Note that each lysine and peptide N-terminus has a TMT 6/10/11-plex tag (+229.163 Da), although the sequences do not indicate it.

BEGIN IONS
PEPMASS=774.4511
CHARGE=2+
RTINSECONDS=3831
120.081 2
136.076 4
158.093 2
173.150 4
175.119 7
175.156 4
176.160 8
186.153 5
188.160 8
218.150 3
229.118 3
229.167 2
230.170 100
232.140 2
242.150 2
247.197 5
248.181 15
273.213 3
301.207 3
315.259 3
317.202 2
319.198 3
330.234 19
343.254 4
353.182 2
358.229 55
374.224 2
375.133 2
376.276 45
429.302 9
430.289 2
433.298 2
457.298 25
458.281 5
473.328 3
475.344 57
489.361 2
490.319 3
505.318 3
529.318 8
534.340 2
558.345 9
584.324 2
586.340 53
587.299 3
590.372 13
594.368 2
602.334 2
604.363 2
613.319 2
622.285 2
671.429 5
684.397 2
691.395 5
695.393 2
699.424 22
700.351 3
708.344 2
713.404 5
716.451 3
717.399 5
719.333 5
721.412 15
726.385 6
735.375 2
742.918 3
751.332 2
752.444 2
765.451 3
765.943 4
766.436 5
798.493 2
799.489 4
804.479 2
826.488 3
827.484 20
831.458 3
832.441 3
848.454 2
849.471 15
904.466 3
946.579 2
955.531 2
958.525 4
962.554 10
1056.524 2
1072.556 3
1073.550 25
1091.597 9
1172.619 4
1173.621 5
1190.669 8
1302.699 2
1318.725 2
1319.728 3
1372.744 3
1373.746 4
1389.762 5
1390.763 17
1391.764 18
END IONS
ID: QVEIQMDVK
Confidence: 0.99
Modifications: only the fixed ones
Calculated mass: 1546.8795 Da
Explained intensity: 67%
Bond coverage: 8 of 8
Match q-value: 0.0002
From protein: Probable ribosome biogenesis protein RLP24 (RpL24-like, Q9VGN9)
Position in protein: 117-125
Measured neutral mass: 1546.888 Da
Order not shown by the fragments: none
Ion assignments: cleaved tag (230.170) | y2 (475.344) | b1 (358.229) | b3 (586.340) | y1 (376.276) | b7 (1073.550) | b2 (457.298) | b4 (699.424) | b5 (827.484) | a1 (330.234) | y4 (721.412) | y5 (849.471) | y3 (590.372) | y6 (962.554) | a3 (558.345) | a2 (429.302) | y7 (1091.597) | y8 (1190.669) | b8 isotope (1173.621) | a4 (671.429) | b6 (958.525) | b8 (1172.619) | a5 (799.489) | y5-NH3 (832.441) | int VE (229.118) | y5-H2O (831.458) | b7-NH3 (1056.524) | int IQ (242.150) | int QMD (375.133)

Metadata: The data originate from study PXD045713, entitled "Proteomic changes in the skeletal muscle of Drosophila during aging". This one is from Drosophila melanogaster. Sample details: run type: fraction series; strain: w1118; material: thorax (skeletal muscle), male; mixed conditions: age 1 week and 8 weeks; fraction: 15. Proteolysis: trypsin. Fragmentation by HCD; spectra measured on Orbitrap Fusion.